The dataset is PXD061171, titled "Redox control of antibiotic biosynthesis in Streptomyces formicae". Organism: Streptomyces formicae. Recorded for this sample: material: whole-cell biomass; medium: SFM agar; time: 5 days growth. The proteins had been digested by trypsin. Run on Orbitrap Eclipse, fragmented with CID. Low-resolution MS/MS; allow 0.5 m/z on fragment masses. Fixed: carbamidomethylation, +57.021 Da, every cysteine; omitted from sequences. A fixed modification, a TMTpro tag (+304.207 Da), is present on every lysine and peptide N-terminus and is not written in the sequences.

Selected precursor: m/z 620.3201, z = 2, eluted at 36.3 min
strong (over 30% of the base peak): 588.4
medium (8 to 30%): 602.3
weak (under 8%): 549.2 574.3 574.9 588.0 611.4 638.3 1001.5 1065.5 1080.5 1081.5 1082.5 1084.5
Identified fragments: y5 at 602.3 | b3 +AM(ox)D at 638.3 | b7 at 1065.5 | parent-H2O(2+) at 611.4
Possible sequences:
#1 AM(ox)DQALDR | 90%
Chemical formula: C44[13C]7H87N13[15N]2O18S
Monoisotopic mass: 1238.6250 Da
Error: +0.5 ppm
Matched intensity: 14%
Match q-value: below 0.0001
Source protein: Probable phosphoketolase (KY5_7543c, A0A291QLH4)
Location: 246-253
Protein's organism: Streptomyces formicae